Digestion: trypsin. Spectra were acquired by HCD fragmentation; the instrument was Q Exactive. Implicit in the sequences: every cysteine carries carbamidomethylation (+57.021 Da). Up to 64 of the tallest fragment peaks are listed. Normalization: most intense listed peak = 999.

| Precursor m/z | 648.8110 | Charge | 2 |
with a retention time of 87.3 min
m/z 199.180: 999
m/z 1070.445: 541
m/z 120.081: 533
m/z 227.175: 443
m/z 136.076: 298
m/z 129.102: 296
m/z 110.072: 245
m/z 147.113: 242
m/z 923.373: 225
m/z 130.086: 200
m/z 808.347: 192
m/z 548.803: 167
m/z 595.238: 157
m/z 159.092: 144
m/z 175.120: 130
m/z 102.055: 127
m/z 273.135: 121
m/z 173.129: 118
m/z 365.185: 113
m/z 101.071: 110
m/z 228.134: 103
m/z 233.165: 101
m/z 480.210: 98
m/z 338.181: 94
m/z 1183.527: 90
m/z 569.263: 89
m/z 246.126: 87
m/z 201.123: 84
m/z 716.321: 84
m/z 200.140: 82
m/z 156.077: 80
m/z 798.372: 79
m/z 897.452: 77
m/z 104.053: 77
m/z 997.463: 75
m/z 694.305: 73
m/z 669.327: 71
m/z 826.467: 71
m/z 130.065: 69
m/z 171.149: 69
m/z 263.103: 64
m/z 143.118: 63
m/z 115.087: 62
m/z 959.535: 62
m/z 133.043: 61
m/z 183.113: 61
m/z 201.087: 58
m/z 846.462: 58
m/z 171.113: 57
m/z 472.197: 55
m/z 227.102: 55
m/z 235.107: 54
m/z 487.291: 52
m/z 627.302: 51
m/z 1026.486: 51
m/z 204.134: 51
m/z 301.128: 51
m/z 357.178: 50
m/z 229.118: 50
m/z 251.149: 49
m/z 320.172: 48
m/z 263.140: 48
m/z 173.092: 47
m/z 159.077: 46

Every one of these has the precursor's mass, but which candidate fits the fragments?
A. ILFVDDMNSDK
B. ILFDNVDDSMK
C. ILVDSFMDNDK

Option B. Count the b and y ions that match: 5 for A, 10 for B and 4 for C.

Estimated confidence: secure, 99%
Identified fragments: 147.113 is y1+; 365.185 is y3+; 480.210 is y4+; 595.238 is y5+; 694.305 is y6+; 808.347 is y7+; 923.373 is y8+; 1070.445 is y9+; 1183.527 is y10+; 227.175 is b2+; 129.102 is y1-H2O+; 130.086 is y1-NH3+; 199.180 is a2+; 235.107 is int. FD-CO; 263.103 is int. FD; 104.053 is immonium M; 120.081 is immonium F